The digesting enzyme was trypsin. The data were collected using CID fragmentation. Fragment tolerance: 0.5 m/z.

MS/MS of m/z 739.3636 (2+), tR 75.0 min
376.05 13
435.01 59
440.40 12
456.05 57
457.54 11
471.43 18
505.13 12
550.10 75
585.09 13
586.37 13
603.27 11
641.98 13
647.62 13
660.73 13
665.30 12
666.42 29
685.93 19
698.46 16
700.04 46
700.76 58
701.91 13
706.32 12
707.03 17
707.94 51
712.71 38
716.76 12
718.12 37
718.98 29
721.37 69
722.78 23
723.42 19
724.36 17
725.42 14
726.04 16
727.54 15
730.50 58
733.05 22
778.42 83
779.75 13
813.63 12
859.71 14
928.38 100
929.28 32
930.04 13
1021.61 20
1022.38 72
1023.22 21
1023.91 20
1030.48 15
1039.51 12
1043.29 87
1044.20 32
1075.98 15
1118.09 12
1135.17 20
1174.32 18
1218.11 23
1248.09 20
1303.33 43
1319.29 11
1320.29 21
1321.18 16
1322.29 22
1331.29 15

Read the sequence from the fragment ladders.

Taking the precursor at m/z 739.3636 with its charge of 2+, we get a neutral mass of 1476.713 Da.

The y series goes from the C-terminus, and its starting value is water plus a proton (19.018):
y? 435.01: +415.99 = a gap, left open
y? 550.10: +115.09 = D
y? 665.30: +115.20 = D
y? 778.42: +113.12 = L/I
y? 1135.17: +356.75 = a gap, left open
How far from the last y ion to MH+? 342.55 = L/I with the terminal +229.16

The b-ion series, read from the N-terminus, with a start of 1.007 (one proton):
b? 585.09: +584.08 = a gap, left open
b? 700.04: +114.95 = D
b? 928.38: +228.34 = a gap, perhaps D + L/I, or E + V, or M + P, or N + N
b? 1043.29: +114.91 = D
b? 1174.32: +131.03 = M
b? 1303.33: +129.01 = E
From the end of the b ladder to the whole peptide (MH+, less water): 156.38 = R

Across the two ladders, b 585.09 to the complement of y 1135.17: 241.53 = a gap, perhaps L/I + Q

Partial sequence: [+229.1629]-L(241.53 Da)DLDDMER. L = Leu or Ile.

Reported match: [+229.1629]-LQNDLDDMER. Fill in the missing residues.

QN weighs 242.102, for the gap of 241.53.
Peptide mass: 1476.708 Da (calculated).

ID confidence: secure
Interpreted peaks:
435.01 y3
550.10 y4
585.09 b3
665.30 y5
700.04 b4
730.50 precursor-H2O(2+)
778.42 y6
928.38 b6
929.28 b6 iso1
1043.29 b7
1044.20 b7 iso1
1135.17 y9
1174.32 b8
1303.33 b9